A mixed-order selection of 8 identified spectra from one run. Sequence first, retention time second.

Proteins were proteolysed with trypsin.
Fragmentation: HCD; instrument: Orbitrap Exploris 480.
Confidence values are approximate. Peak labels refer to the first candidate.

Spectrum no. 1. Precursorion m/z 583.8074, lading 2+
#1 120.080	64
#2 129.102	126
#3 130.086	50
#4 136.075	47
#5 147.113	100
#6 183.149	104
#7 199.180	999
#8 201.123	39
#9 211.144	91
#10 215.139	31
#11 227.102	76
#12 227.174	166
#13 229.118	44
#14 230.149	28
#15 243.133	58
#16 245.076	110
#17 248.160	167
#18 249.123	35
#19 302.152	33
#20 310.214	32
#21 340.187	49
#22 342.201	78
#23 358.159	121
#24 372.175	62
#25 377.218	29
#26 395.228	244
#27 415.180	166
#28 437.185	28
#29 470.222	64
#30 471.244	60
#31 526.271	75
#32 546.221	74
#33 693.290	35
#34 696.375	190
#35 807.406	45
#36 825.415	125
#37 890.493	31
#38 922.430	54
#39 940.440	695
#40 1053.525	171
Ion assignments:
  147.113 y1
  248.160 y2
  395.228 y3
  526.271 y4
  696.375 y6
  825.415 y7
  940.440 y8
  1053.525 y9
  227.174 b2
  342.201 b3
  471.244 b4
  129.102 y1-18
  130.086 y1-17
  230.149 y2-18
  377.218 y3-18
  807.406 y7-18
  922.430 y8-18
  199.180 a2
  201.123 internal ID-28
  215.139 internal EL-28
  229.118 internal ID
  243.133 internal EL
  245.076 internal DE
  249.123 internal FT
  302.152 internal LGM
  358.159 internal IDE
  415.180 internal DELG
  437.185 internal GMFT
  120.080 imm. F
Possible identities:
1. IIDELGMFTK (confident)
tR = 42.6 min

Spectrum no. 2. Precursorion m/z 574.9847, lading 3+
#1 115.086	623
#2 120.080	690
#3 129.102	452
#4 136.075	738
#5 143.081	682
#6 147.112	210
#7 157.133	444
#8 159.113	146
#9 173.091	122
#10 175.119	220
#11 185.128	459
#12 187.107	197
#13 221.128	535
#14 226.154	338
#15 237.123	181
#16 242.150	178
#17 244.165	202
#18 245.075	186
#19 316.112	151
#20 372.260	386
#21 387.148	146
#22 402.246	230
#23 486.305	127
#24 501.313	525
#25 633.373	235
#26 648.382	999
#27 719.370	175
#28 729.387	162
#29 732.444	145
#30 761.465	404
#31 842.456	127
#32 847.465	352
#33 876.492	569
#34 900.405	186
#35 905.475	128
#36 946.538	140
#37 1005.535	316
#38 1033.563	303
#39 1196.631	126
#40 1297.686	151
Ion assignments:
  147.112 y1
  372.260 y3
  486.305 y4
  633.373 y5
  732.444 y6
  847.465 y7
  946.538 y8
  1033.563 y9
  1196.631 y10
  1297.686 y11
  185.128 b2
  876.492 b8
  129.102 y1-18
  157.133 a2
  120.080 imm. F
  136.075 imm. Y
Possible identities:
1. IALQTYSVDVFNPKK (confident)
tR = 40.0 min

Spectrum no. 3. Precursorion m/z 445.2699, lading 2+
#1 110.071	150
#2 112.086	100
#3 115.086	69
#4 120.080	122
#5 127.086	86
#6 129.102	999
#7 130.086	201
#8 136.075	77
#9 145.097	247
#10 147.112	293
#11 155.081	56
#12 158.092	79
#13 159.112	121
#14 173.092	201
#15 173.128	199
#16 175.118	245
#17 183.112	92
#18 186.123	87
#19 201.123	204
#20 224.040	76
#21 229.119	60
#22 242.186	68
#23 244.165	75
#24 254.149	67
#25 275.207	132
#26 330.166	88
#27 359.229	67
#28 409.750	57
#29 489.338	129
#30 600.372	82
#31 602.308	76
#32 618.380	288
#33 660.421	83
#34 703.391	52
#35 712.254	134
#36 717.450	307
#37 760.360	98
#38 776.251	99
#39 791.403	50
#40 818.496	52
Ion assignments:
  147.112 y1
  275.207 y2
  489.338 y4
  618.380 y5
  717.450 y6
  359.229 y6(2+)
  818.496 y7
  409.750 y7(2+)
  173.092 b2
  129.102 y1-18
  130.086 y1-17
  600.372 y5-18
  155.081 b2-18
  254.149 b3-18
  145.097 a2
  244.165 a3
  330.166 internal TVE
Possible identities:
1. ATVETLKK (confident)
tR = 13.9 min

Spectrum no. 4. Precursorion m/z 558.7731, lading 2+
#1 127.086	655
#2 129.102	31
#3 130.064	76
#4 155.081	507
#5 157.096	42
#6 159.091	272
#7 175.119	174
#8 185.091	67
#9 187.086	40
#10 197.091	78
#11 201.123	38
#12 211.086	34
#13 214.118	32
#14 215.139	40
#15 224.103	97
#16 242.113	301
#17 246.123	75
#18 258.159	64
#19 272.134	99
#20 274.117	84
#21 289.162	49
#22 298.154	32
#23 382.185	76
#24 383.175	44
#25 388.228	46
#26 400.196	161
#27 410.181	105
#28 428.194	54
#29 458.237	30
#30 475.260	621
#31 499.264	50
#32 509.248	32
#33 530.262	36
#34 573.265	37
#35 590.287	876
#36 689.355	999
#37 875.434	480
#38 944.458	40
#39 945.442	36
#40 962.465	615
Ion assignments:
  175.119 y1
  289.162 y2
  388.228 y3
  475.260 y4
  590.287 y5
  689.355 y6
  875.434 y7
  962.465 y8
  530.262 y9(2+)
  155.081 b2
  242.113 b3
  428.194 b4
  272.134 y2-17
  458.237 y4-17
  573.265 y5-17
  944.458 y8-18
  945.442 y8-17
  224.103 b3-18
  410.181 b4-18
  509.248 b5-18
  127.086 a2
  214.118 a3
  400.196 a4
  157.096 internal PS-28
  185.091 internal PS
  246.123 internal SW-28
  274.117 internal SW
  159.091 imm. W
Possible identities:
1. GPSWVDSVNR (confident)
tR = 29.1 min

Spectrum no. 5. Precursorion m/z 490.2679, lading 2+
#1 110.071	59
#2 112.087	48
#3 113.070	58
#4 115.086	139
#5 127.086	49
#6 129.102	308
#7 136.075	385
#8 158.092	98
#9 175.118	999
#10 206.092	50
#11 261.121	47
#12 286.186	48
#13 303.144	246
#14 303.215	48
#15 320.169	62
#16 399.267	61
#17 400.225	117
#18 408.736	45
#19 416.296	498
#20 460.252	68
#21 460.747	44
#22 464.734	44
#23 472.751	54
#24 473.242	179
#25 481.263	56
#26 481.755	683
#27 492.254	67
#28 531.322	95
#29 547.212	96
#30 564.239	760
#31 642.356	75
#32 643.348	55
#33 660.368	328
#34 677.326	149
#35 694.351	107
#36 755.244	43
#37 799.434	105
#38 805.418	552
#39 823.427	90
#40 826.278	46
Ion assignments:
  175.118 y1
  303.215 y2
  416.296 y3
  531.322 y4
  660.368 y5
  408.736 y6(2+)
  320.169 b2
  564.239 b4
  677.326 b5
  805.418 b6
  158.092 y1-17
  286.186 y2-17
  399.267 y3-17
  642.356 y5-18
  799.434 y6-17
  400.225 y6-17(2+)
  303.144 b2-17
  547.212 b4-17
  481.263 precursor-18(2+)
  481.755 precursor-17(2+)
  112.087 imm. R-17
  136.075 imm. Y
Possible identities:
1. YREDIKR (confident)
tR = 12.6 min

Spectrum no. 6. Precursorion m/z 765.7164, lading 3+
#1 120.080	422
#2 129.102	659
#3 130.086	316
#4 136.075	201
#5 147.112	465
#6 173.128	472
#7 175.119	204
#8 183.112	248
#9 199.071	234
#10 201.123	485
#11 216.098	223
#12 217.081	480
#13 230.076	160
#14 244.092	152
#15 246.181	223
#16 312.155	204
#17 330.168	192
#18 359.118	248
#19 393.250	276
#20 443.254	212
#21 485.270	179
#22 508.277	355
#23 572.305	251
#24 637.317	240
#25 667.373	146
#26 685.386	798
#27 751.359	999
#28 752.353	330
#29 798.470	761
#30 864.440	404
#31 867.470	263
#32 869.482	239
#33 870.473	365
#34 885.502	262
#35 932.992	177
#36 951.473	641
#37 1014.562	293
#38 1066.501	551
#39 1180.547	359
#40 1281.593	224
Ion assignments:
  147.112 y1
  246.181 y2
  393.250 y3
  508.277 y4
  637.317 y5
  751.359 y6
  864.440 y7
  951.473 y8
  1066.501 y9
  1180.547 y10
  1281.593 y11
  485.270 b4
  572.305 b5
  685.386 b6
  798.470 b7
  885.502 b8
  443.254 b8(2+)
  129.102 y1-18
  130.086 y1-17
  667.373 b6-18
  173.128 internal SL-28
  183.112 internal SL-18
  199.071 internal ES-18
  201.123 internal SL
  216.098 internal TN
  217.081 internal ES
  230.076 internal ND
  244.092 internal NE
  312.155 internal LES-18
  330.168 internal LES
  359.118 internal NED
  120.080 imm. F
Possible identities:
1. KNLESLLSETNDSINEDFVK (confident)
tR = 44.4 min

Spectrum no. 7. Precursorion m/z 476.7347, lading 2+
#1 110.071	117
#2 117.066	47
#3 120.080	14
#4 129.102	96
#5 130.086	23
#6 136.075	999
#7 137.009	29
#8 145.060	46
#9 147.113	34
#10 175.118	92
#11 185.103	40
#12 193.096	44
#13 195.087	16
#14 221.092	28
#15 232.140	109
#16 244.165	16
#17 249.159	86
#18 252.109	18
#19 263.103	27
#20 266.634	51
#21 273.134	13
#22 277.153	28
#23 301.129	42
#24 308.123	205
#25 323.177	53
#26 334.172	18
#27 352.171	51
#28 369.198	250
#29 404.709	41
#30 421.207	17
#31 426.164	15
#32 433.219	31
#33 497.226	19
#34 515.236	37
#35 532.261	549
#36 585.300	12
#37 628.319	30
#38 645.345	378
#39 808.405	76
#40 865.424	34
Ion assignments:
  175.118 y1
  232.140 y2
  369.198 y3
  532.261 y4
  266.634 y4(2+)
  645.345 y5
  323.177 y5(2+)
  808.405 y6
  404.709 y6(2+)
  865.424 y7
  433.219 y7(2+)
  145.060 b2
  308.123 b3
  421.207 b4
  352.171 y3-17
  515.236 y4-17
  628.319 y5-17
  117.066 a2
  193.096 internal GY-28
  195.087 internal HG
  221.092 internal GY
  249.159 internal YL-28
  273.134 internal YH-28
  277.153 internal YL
  301.129 internal YH
  334.172 internal GYL
  110.071 imm. H
  136.075 imm. Y
Possible identities:
1. SGYLYHGR (confident)
tR = 17.7 min

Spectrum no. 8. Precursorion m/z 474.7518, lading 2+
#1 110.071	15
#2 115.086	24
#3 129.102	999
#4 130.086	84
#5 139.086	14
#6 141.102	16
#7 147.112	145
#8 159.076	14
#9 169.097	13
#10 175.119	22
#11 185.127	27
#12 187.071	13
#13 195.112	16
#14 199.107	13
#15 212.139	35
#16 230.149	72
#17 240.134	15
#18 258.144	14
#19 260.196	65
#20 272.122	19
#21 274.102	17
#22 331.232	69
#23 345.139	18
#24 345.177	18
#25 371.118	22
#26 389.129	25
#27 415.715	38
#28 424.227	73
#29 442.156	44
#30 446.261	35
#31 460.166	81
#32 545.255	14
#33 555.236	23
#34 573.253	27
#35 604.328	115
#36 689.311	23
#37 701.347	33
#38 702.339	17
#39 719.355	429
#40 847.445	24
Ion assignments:
  147.112 y1
  260.196 y2
  331.232 y3
  446.261 y4
  604.328 y6
  719.355 y7
  847.445 y8
  424.227 y8(2+)
  230.149 b2
  345.177 b3
  689.311 b7
  129.102 y1-18
  130.086 y1-17
  701.347 y7-18
  415.715 y8-17(2+)
  212.139 b2-18
  159.076 internal GT
  185.127 internal AL
  187.071 internal DA
  274.102 internal DGT
  345.139 internal GTDA
  389.129 internal DGTD
Possible identities:
1. TKDGTDALK (confident)
tR = 11.5 min